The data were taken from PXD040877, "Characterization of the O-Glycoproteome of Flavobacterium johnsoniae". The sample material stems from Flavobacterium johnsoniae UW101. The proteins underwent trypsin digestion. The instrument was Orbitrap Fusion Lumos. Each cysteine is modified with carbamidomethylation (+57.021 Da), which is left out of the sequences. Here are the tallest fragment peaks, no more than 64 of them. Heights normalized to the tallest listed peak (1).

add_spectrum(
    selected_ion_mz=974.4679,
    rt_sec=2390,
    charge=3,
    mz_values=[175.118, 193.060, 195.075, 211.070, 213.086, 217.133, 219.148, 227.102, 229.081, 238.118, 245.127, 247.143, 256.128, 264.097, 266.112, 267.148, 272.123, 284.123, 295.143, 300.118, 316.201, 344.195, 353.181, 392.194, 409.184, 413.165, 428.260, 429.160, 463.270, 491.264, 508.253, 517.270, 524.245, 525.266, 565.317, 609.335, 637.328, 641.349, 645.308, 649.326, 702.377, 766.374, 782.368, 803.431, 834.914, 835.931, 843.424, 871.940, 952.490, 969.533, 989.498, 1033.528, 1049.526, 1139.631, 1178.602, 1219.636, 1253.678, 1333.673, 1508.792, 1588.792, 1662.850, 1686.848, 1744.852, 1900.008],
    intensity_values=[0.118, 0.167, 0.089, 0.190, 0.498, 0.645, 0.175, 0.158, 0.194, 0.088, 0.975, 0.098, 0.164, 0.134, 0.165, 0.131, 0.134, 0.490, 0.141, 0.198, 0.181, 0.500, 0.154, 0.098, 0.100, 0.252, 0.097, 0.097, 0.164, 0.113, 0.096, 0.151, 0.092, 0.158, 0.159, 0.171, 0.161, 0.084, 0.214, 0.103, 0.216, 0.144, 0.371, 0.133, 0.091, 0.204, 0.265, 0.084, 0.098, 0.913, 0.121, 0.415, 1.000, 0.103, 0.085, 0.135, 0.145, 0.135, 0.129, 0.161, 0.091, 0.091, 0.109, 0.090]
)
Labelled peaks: 175.118 is y1; 211.070 is b2-H2O; 229.081 is b2; 238.118 is y4-NH3²⁺; 272.123 is a3; 300.118 is b3; 428.260 is y4-CH4SO; 429.160 is b4; 517.270 is y9²⁺; 565.317 is y5-CH4SO; 702.377 is y6-CH4SO; 766.374 is y6; 969.533 is y9-CH4SO; 1033.528 is y9; 1139.631 is y11-CH4SO; 1253.678 is y12-CH4SO; 1508.792 is y15-CH4SO
Best match: [Acetyl]-EGAEPFVFFEGPPSANGLPGIHHVM[Oxidation]AR
Posterior probability: 0.30
Competing matches: none close